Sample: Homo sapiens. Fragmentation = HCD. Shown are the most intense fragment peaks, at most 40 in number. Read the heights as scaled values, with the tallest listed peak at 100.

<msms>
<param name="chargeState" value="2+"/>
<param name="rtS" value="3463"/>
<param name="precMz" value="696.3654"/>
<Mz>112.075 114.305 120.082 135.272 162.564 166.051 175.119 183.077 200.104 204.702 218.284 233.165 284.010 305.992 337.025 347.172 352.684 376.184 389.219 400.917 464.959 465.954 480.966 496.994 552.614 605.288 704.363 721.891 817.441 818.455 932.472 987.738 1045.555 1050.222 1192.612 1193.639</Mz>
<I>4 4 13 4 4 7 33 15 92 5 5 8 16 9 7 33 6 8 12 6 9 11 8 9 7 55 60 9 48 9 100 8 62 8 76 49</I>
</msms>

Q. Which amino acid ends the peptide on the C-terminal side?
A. Residue: arginine (R).

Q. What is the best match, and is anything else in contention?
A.
1. AQFLDLVSEVDR, probability 0.99

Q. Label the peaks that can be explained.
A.
175.119 → y1 +R
389.219 → y3 +VD
605.288 → y5 +SE
704.363 → y6 +V
352.684 → y6(2+)
817.441 → y7 +L
932.472 → y8 +D
1045.555 → y9 +L
1192.612 → y10 +F
200.104 → b2 +AQ
347.172 → b3 +F
183.077 → b2-NH3
120.082 → imm F